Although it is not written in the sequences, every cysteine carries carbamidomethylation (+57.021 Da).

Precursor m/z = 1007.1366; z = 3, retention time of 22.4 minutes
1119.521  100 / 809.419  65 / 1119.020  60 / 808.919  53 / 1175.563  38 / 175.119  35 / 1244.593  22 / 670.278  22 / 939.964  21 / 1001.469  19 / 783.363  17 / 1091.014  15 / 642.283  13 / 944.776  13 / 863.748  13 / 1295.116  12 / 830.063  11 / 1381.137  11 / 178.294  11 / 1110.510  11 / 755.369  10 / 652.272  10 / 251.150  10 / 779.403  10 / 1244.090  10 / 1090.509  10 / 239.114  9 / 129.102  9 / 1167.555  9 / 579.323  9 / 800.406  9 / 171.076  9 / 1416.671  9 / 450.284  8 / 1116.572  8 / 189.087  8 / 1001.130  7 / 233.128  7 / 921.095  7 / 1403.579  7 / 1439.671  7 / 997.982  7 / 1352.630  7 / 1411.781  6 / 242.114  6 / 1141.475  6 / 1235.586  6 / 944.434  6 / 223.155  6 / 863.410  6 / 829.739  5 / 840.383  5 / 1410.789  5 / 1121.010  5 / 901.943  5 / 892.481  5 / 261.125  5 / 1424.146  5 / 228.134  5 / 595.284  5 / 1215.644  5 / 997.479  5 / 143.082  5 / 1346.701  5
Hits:
1) STAGDTHLGGEDFDNRMVSHLAEEFKR | confident, 99%
Modified residues: none
Calculated monoisotopic mass: 3018.3890 Da
Error: -0.3 ppm
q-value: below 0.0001
Precursor neutral mass: 3018.388 Da
Ions assigned:
171.08 → b2-H2O
175.12 → y1
189.09 → b2
223.16 → HL-CO internal
228.13 → LGG internal
239.11 → TH internal
242.11 → b3-H2O
251.15 → HL internal
450.28 → y3
579.32 → y4
642.28 → a7
652.27 → b7-H2O
670.28 → b7
755.37 → a8
779.40 → y6
783.36 → b8
800.41 → y13-NH3^2+
808.92 → y13^2+
809.42 → y13^2+ iso1
840.38 → b9
892.48 → y7
939.96 → y15^2+
997.48 → y16^2+
997.98 → y16^2+ iso1
1001.13 → precursor-H2O^3+
1001.47 → precursor-NH3^3+
1090.51 → y18^2+
1091.01 → y18^2+ iso1
1110.51 → y19-NH3^2+
1116.57 → y9
1119.02 → y19^2+
1119.52 → y19^2+ iso1
1121.01 → b21^2+
1141.48 → b12
1175.56 → y20^2+
1215.64 → y10
1235.59 → y21-NH3^2+
1244.09 → y21^2+
1244.59 → y21^2+ iso1
1403.58 → b14

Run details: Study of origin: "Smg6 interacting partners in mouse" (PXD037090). Taxon: Mus musculus. The digesting enzyme was trypsin. Spectra from LTQ Orbitrap Elite, fragmentation method HCD.